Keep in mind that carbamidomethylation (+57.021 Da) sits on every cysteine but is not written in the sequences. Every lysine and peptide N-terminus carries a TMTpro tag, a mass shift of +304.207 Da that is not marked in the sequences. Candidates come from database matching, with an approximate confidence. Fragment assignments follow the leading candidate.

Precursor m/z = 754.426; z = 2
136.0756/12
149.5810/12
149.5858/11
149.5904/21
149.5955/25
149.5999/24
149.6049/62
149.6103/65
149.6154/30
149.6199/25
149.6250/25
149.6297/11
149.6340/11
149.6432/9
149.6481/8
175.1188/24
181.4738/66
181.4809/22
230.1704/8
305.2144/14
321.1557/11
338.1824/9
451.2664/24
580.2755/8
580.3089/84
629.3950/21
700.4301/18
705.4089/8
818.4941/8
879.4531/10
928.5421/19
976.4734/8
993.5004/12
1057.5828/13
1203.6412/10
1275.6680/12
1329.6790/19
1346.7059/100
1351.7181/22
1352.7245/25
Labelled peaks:
mz,ion
175.1188,y1
338.1824,y2
451.2664,y3
580.3089,y4
879.4531,y7
993.5004,y8
629.3950,b3
700.4301,b4
928.5421,b6
1057.5828,b7
321.1557,y2-NH3
976.4734,y8-NH3
136.0756,immonium Y
305.2144,intact tag
Putative peptide: PLNALDELYR [50%]; or PINALDELYR [50%]
Precursor neutral mass: 1506.837 Da

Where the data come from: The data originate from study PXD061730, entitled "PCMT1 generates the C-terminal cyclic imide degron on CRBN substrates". The study covers Homo sapiens and Mus musculus. Sample details: run type: fraction series; material: hippocampus; tmt channels: wild type and Crbn knockout mice (4 each); fraction: 14. The enzyme used for digestion was trypsin. The fragmentation method was HCD, and the measurements were made on Orbitrap Eclipse.